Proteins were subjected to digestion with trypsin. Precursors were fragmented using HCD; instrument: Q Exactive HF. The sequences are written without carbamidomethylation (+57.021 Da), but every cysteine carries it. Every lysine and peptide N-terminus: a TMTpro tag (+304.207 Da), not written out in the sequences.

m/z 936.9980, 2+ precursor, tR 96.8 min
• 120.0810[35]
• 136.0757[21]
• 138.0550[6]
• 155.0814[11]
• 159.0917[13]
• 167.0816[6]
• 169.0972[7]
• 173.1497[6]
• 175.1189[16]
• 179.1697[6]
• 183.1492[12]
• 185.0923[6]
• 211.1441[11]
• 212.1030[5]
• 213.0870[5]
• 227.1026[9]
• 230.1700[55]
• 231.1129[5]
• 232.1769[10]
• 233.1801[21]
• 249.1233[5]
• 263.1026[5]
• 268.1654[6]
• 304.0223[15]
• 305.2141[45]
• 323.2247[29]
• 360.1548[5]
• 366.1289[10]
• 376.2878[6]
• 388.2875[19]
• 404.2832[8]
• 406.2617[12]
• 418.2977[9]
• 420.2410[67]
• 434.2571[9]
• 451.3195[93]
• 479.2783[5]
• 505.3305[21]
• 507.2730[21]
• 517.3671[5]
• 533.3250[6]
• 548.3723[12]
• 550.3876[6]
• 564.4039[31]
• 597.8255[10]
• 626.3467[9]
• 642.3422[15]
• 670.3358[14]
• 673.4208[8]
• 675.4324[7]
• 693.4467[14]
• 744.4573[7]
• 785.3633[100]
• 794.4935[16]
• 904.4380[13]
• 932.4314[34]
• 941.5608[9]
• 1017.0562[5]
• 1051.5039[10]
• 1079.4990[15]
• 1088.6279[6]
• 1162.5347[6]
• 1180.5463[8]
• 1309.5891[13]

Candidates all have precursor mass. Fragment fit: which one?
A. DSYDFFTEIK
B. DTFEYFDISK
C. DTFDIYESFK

DSYDFFTEIK, choice A. Matched ions (b and y): 14 for A, 2 for B and 2 for C.

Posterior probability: 0.99
Peaks accounted for:
- y1, 451.3195
- y2, 564.4039
- y3, 693.4467
- y4, 794.4935
- y5, 941.5608
- y6, 1088.6279
- b1, 420.2410
- b2, 507.2730
- b3, 670.3358
- b4, 785.3633
- b5, 932.4314
- b6, 1079.4990
- b7, 1180.5463
- b8, 1309.5891
- y3-H2O, 675.4324
- b7-H2O, 1162.5347
- a2, 479.2783
- a3, 642.3422
- a5, 904.4380
- a6, 1051.5039
- internal-FT-H2O, 231.1129
- internal-FT, 249.1233
- internal-DF, 263.1026
- internal-SYD, 366.1289
- immonium F, 120.0810
- immonium Y, 136.0757
- intact tag, 305.2141